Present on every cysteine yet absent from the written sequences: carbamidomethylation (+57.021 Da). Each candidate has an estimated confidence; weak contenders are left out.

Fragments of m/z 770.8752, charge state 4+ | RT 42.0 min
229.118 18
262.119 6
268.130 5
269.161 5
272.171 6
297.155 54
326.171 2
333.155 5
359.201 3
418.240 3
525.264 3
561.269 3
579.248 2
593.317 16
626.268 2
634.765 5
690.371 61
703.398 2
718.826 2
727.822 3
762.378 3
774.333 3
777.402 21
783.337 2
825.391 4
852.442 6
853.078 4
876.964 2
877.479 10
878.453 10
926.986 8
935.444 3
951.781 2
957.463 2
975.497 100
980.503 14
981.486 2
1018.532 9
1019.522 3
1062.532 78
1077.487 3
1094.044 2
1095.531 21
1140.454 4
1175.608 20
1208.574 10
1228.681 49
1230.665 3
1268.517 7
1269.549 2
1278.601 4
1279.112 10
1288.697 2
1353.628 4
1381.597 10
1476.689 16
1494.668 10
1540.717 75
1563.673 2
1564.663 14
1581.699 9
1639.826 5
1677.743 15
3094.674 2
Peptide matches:
1. VEPAQPSWTSQHSNDQLLSPTSPPHSPR	90%
PTMs: none
Molecular formula: C133H202N40O45
Calculated mass: 3079.4748 Da
Explained intensity: 51%
Cleavages seen: 13 of 27
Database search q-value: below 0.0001
Protein: Uncharacterized protein (SMACR_04236, A0A8S8ZSF8)
Species: Sordaria macrospora
Precursor neutral mass: 3079.472 Da
Residues the ladder does not order: V1-E2, A4-Q5, P6-Q16, P24-H25, P27-R28
Peak assignments:
229.118: b(2)
272.171: y(2)
297.155: internal-PAQ
326.171: b(3)
359.201: y(3)
525.264: b(5)
593.317: y(5)
690.371: y(6)
777.402: y(7)
878.453: y(8)
975.497: y(9)
1062.532: y(10)
1175.608: y(11)
1278.601: y(23)++
1279.112: y(23)++ 13C
1288.697: y(12)

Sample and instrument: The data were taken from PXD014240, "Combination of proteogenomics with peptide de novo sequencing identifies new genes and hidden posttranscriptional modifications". The biological material was derived from Sordaria macrospora. Conditions of this sample: strain: R19027 (wild type); genotype: wild type; genome: PRJNA391581; material: mycelium; time: 7 days; medium: BMM liquid medium; method: trypsin digestion, pH 8. The protein sample was treated with trypsin for digestion.